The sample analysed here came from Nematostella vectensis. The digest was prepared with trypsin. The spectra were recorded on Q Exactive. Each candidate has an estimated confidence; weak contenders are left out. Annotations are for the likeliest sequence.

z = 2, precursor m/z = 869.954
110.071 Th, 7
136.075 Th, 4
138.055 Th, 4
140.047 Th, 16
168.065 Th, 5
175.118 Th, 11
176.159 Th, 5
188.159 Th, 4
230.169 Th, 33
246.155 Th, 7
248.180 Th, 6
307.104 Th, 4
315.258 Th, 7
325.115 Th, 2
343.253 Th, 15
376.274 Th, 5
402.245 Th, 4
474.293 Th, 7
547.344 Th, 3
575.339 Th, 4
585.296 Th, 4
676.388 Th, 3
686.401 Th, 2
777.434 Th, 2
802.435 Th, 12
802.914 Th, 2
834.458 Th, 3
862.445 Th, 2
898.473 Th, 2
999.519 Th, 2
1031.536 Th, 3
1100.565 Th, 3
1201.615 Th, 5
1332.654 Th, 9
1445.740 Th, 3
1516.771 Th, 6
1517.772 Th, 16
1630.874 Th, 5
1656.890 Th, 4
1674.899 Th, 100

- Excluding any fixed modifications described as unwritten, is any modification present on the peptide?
  Reportable modification: yes; a TMT 6/10/11-plex tag on the N-terminus and oxidation on M7.

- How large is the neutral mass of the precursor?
  The m/z less the proton mass (1.00728), all multiplied by 2, is 1737.893 Da.

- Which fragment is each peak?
  175.12 -> y1, 402.25 -> y3, 343.25 -> b1, 474.29 -> b2, 575.34 -> b3, 676.39 -> b4, 777.43 -> b5, 834.46 -> b6, 898.47 -> y8-CH4SO, 999.52 -> y9-CH4SO, 1100.57 -> y10-CH4SO, 1201.62 -> y11-CH4SO, 1332.65 -> y12-CH4SO, 1031.54 -> b8-CH4SO, 315.26 -> a1, 547.34 -> a3, 230.17 -> intact tag

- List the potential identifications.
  {"(tmt)-LMTTTGM(ox)NLENLR": "99%"}

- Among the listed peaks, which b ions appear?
  b1, b2, b3, b4, b5 and b6.

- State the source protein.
  Leucine-rich repeat-containing protein 23 (NEMVEDRAFT_v1g237728, A7REV6), residues 177 to 189.

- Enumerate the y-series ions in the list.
  y1 and y3.

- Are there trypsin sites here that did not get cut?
  There are none.